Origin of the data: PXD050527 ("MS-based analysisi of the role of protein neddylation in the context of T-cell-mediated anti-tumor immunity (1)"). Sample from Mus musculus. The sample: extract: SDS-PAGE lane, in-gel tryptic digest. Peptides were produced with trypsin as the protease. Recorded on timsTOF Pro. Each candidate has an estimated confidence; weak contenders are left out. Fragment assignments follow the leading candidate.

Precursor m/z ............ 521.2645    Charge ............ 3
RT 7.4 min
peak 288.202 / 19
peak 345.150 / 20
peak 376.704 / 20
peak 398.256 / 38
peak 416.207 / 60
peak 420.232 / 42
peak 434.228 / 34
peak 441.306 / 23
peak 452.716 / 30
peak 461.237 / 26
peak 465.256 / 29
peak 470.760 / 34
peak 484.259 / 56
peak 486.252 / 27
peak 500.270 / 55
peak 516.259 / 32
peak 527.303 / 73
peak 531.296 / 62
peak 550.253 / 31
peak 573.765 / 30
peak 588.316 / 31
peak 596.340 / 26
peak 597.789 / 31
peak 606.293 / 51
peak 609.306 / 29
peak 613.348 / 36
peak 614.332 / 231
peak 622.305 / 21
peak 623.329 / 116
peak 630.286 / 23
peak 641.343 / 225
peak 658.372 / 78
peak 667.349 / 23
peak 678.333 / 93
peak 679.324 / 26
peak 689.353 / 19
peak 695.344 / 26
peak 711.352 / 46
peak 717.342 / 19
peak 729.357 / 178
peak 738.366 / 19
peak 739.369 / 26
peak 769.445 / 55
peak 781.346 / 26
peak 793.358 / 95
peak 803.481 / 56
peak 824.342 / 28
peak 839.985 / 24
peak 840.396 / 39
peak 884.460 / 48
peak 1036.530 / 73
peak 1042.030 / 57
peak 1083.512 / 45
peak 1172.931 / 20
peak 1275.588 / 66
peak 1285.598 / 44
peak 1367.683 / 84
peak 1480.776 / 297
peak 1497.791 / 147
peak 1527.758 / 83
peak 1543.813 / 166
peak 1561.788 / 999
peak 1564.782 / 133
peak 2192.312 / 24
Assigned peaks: 288.202 y2, 376.704 b6-NH3(2+), 398.256 b3, 434.228 b7-NH3(2+), 452.716 y7-NH3(2+), 461.237 y7(2+), 516.259 b8(2+), 527.303 b4, 531.296 y4, 573.765 y9-H2O(2+), 613.348 a5, 614.332 y5-CH4SO, 623.329 b5-H2O, 641.343 b5, 678.333 y5, 729.357 y6-CH4SO, 769.445 b6, 793.358 y6, 884.460 b7, 1275.588 y10-NH3, 1561.788 p
Candidates, best first: {"LRQENKDM[+15.9949]ENLR": "99%"}
Modified residues: oxidation on M8
Calculated mass: 1560.7678 Da
Intensity explained: 53%
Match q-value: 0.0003
Protein match: Kinectin (Ktn1, Q61595)
Protein's organism: Mus musculus
Neutral mass: 1560.772 Da
Order not shown by the fragments: L1-Q3, E9-N10, L11-R12